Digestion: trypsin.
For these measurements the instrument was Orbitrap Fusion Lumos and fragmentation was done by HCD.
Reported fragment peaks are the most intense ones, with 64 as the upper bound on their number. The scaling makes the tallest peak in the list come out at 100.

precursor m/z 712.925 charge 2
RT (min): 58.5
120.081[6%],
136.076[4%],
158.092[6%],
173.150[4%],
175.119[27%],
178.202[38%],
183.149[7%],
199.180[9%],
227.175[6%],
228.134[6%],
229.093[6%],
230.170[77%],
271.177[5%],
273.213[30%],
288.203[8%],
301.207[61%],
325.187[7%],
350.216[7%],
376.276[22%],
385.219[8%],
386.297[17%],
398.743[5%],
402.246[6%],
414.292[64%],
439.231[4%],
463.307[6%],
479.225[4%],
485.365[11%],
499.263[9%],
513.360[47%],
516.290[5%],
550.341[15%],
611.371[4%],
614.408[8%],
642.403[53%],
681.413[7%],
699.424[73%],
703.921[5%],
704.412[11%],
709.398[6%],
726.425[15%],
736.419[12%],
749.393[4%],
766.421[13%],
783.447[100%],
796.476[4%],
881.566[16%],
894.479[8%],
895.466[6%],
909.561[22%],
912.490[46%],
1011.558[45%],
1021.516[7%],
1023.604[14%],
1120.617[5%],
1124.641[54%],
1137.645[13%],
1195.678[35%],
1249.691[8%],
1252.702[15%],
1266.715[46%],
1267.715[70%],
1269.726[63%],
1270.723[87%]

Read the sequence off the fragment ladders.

The 2+ precursor at m/z 712.925 corresponds to a neutral mass of 1423.835 Da.

Reading from the C-terminal end, the y series starts at water plus a proton (19.018):
y1 175.119: +156.101 = R
y2 288.203: +113.084 = L/I
y3 402.246: +114.043 = N
y4 516.290: +114.044 = N
y6 726.425: +210.135 = a gap that fits L/I + P (order open)
y7 783.447: +57.022 = G
y8 912.490: +129.043 = E
y9 1011.558: +99.068 = V
y10 1124.641: +113.083 = L/I
From the final y ion to the full peptide (MH+): 300.20 = A with the terminal +229.16

b-ion ladder, read starting at the N-terminus, from a single proton (1.007):
b1 301.207: +300.200 = A with the terminal +229.16
b2 414.292: +113.085 = L/I
b3 513.360: +99.068 = V
b4 642.403: +129.043 = E
b5 699.424: +57.021 = G
b6 796.476: +97.052 = P
b7 909.561: +113.085 = L/I
b8 1023.604: +114.043 = N
b9 1137.645: +114.041 = N
Last b ion to MH+ minus water: 269.19 = a gap that fits L/I + R (order open)

Result: (+229.16)-ALVEGPLNNLR, 1423.835 Da (calculated). Note that the steps do not separate L from I.

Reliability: 0.99
Fragment annotation:
y1-NH3+ 158.092
y1+ 175.119
LN internal 228.134
NN internal 229.093
intact tag 230.170
y2-NH3+ 271.177
a1+ 273.213
y2+ 288.203
b1+ 301.207
PLN internal 325.187
y3-NH3+ 385.219
a2+ 386.297
y3+ 402.246
b2+ 414.292
PLNN internal 439.231
a3+ 485.365
y4-NH3+ 499.263
b3+ 513.360
y4+ 516.290
a4+ 614.408
b4+ 642.403
b5-H2O+ 681.413
b5+ 699.424
precursor-H2O++ 703.921
precursor-NH3++ 704.412
y6-NH3+ 709.398
y6+ 726.425
y7-NH3+ 766.421
y7+ 783.447
b6+ 796.476
a7+ 881.566
y8-H2O+ 894.479
y8-NH3+ 895.466
b7+ 909.561
y8+ 912.490
y9+ 1011.558
b8+ 1023.604
b9-NH3+ 1120.617
y10+ 1124.641
b9+ 1137.645